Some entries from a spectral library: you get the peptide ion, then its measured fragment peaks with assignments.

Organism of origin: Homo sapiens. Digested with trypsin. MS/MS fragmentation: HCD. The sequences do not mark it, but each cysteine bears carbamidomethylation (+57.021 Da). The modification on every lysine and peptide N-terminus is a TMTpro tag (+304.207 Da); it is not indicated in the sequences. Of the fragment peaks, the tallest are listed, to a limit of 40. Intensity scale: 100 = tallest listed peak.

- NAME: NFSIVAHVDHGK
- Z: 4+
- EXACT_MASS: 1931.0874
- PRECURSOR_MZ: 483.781
#MZ|Abund|annotation
120.081|100|imm(F)
419.259|93|b1
110.071|78|imm(H)
653.358|74|b3
566.327|59|b2
508.342|53|y2
308.171|39|int(VAH)
760.427|37|y4
635.348|35|b3-H2O
209.103|34|int(AH)
645.402|32|y3
498.781|25|y6++
766.442|25|b4
534.300|25|y7++
538.332|19|a2
584.335|18|y8++ isotope
583.834|17|y8++
859.496|16|y5
318.178|16|
451.321|15|y1
352.161|14|int(HVD)
209.139|14|int(HV-CO)
430.252|14|y5++
305.215|13|tag ion
323.205|12|y3++
237.134|11|int(HV)
625.364|11|a3
423.198|10|int(AHVD)
309.664|10|
380.718|9|y4++
173.128|8|
522.267|7|
640.376|7|y9++
334.151|7|
738.448|7|a4
391.264|7|a1
421.249|7|y5-H2O++
181.108|6|int(AH-CO)
192.077|6|
230.171|6|
Conf.: 0.99

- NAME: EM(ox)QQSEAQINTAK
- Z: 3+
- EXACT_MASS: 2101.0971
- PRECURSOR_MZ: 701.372
#MZ|Abund|annotation
737.448|100|y4
451.320|100|y1
522.358|87|y2
709.349|66|b3
419.209|65|
837.409|64|b4
623.407|59|y3
581.293|47|b2
434.259|47|b1
355.181|45|
1053.483|38|b6
363.693|35|
1124.525|35|b7
305.216|31|tag ion
453.719|31|
924.441|29|b5
200.103|25|int(AQ)
462.725|24|
720.424|24|y4-NH3
719.433|24|y4-H2O
291.150|23|
217.082|23|int(SE)
199.071|22|int(SE-H2O)
850.536|22|y5
227.751|22|
673.380|21|
989.488|20|b6-CH4SO
230.172|19|
1252.587|18|b8
388.289|18|
360.222|17|y4-H2O++
299.664|17|
288.118|17|int(SEA)
517.297|16|b2-CH4SO
518.240|15|
681.358|15|a3
669.865|15|
198.087|15|
1060.523|14|b7-CH4SO
860.445|14|b5-CH4SO
Conf.: 0.99

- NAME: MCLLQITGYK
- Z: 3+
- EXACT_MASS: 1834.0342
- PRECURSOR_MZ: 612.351
#MZ|Abund|annotation
709.370|100|b3
596.286|68|b2
822.453|49|b4
451.321|48|y1
671.405|44|y3
772.452|39|y4
950.511|30|b5
614.382|25|y2
136.075|22|imm(Y)
436.256|21|b1
681.374|18|a3
120.081|13|
631.901|12|
505.277|12|
298.647|12|
110.071|10|
305.215|10|tag ion
242.150|10|int(LQ)
885.536|8|y5
230.171|7|
355.189|7|
197.128|7|int(IT-H2O)
716.956|6|
839.480|6|
794.459|6|a4
214.155|6|int(LQ-CO)
618.362|6|
309.684|6|
568.291|5|a2
453.283|5|
517.846|5|
116.016|5|
388.289|5|
922.519|4|a5
598.279|4|
175.119|4|
326.170|4|
348.257|4|
215.139|4|int(IT)
412.779|4|
Conf.: 0.99

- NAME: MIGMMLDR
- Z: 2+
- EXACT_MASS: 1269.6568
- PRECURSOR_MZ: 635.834
#MZ|Abund|annotation
175.119|100|y1
1110.526|83|
1109.527|64|
531.384|45|
1115.543|43|
1114.539|41|
1113.536|39|
737.402|25|b4
418.300|24|
1108.528|20|
606.361|19|b3
436.256|16|b1
1093.501|13|
868.441|13|b5
1092.502|12|
929.564|12|
273.119|10|y2-NH3
835.414|10|y7
722.331|9|y6
158.092|9|y1-NH3
1096.534|8|
1097.523|8|
116.071|7|
112.087|7|imm(R-NH3)
386.204|6|y3-NH3
305.215|6|tag ion
408.261|6|a1
320.109|6|int(GMM)
549.341|6|b2
201.123|6|
399.187|6|
709.405|5|a4
230.172|5|
1041.497|5|
1139.521|5|
290.146|5|y2
302.153|5|int(IGM)
230.077|5|
530.380|5|
390.305|5|
Conf.: 0.99

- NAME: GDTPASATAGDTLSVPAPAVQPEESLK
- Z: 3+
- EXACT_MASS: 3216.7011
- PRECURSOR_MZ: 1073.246
#MZ|Abund|annotation
1006.580|100|y6
578.312|63|b3
494.258|59|
1570.883|54|
746.402|54|b5
904.470|42|b7
169.097|36|int(PA)
529.776|36|
451.322|35|y1
443.734|32|
1005.516|31|b8
833.433|31|b6
1402.793|29|y10 isotope
1569.881|28|y12
651.438|25|y3
396.224|25|int(PAVQ)
477.265|25|b2
1076.555|24|b9
268.165|23|int(VPA)
408.218|22|
1117.613|20|y7-NH3
417.221|19|
337.187|19|int(PAPA)
675.831|19|
1401.792|18|y10
503.262|18|
345.140|18|int(TAGD)
1249.605|17|b11 isotope
1134.616|16|
141.102|16|int(PA-CO)
564.314|15|int(PAPAVQ)
242.113|14|
886.459|14|b7-H2O
564.404|14|y2
1248.603|14|b11
1135.636|14|
373.705|13|
780.479|13|y4
274.103|13|int(GDT)
815.422|13|b6-H2O
Conf.: 0.99